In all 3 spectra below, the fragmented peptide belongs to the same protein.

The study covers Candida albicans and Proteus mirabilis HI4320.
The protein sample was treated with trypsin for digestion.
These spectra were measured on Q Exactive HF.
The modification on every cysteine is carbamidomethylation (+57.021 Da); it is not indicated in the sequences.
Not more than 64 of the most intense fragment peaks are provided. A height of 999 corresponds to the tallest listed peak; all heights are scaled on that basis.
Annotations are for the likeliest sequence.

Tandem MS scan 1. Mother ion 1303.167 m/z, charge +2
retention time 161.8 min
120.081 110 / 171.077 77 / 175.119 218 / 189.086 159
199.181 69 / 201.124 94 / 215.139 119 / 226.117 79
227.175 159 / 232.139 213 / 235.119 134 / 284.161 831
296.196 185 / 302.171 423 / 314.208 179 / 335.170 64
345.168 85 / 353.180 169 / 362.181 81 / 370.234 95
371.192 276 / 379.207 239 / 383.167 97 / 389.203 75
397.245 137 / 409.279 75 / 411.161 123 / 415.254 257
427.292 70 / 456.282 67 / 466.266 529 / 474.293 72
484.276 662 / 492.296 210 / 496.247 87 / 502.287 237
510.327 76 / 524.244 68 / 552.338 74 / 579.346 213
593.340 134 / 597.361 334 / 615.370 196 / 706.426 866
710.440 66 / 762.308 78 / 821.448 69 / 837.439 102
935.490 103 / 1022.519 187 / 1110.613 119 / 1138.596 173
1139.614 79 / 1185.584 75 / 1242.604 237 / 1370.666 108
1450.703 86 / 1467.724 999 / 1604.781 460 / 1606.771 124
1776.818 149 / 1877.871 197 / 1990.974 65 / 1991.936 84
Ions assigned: [(120.081, "immonium F"), (171.077, "b2-H2O"), (175.119, "y1"), (189.086, "b2"), (199.181, "internal-LL-CO"), (201.124, "internal-LS"), (215.139, "internal-TL"), (226.117, "internal-PQ"), (227.175, "internal-LL"), (232.139, "y2"), (235.119, "internal-HP"), (284.161, "b3-H2O"), (296.196, "internal-LLS-H2O"), (302.171, "b3"), (314.208, "internal-LLS"), (362.181, "y3-NH3"), (379.207, "y3"), (397.245, "b4-H2O"), (411.161, "internal-TGDH"), (415.254, "b4"), (427.292, "internal-LLSL"), (474.293, "a5"), (484.276, "b5-H2O"), (492.296, "y4"), (502.287, "b5"), (593.340, "y5"), (597.361, "b6-H2O"), (615.370, "b6"), (706.426, "y6"), (710.440, "b7-H2O"), (821.448, "y7"), (935.490, "y8"), (1022.519, "y9"), (1110.613, "a11"), (1138.596, "b11"), (1185.584, "y10"), (1242.604, "y11"), (1370.666, "y12"), (1450.703, "y13-NH3"), (1467.724, "y13"), (1604.781, "y14"), (1776.818, "y16"), (1877.871, "y17"), (1990.974, "y18")]
Suggested sequence: STLLSLITGDHPQGYSNDLTLFGR
Probability: 0.99

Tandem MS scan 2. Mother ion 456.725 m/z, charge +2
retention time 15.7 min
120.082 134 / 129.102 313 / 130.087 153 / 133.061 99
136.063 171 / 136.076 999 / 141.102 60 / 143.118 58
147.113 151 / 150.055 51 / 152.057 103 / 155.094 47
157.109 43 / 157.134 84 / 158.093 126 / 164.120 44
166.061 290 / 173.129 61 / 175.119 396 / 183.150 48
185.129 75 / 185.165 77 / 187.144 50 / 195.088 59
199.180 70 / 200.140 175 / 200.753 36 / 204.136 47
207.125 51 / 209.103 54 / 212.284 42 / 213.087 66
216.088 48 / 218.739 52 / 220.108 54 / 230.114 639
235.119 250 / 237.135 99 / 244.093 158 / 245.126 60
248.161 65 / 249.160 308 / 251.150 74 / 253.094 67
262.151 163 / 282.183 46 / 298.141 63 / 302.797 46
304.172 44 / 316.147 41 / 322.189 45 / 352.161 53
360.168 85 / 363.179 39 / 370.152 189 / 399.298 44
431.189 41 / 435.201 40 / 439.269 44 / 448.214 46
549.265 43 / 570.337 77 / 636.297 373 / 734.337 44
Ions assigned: [(136.076, "immonium Y"), (157.109, "y1-H2O"), (158.093, "y1-NH3"), (175.119, "y1"), (245.126, "y2-NH3"), (249.160, "a2"), (262.151, "y2"), (431.189, "y4-NH3"), (448.214, "y4"), (549.265, "y5"), (636.297, "y6")]
Suggested sequence: YLSTGESR
Probability: 0.98

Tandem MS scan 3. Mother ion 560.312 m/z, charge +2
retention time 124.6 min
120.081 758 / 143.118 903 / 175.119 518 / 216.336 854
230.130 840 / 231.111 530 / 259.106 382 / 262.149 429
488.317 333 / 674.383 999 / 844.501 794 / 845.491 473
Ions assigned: [(120.081, "immonium F"), (175.119, "y1"), (259.106, "b2-NH3"), (262.149, "y2"), (488.317, "y4"), (674.383, "y6"), (844.501, "y8")]
Suggested sequence: QFGIDALLSR
Probability: 0.99

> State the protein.
Molybdenum transport ATP-binding protein (Photorepair protein) (modF, B4EST1, Proteus mirabilis).

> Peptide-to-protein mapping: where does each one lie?
QFGIDALLSR (122-131), YLSTGESR (135-142), STLLSLITGDHPQGYSNDLTLFGR (300-323).

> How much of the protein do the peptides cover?
42 of 488 residues (9%).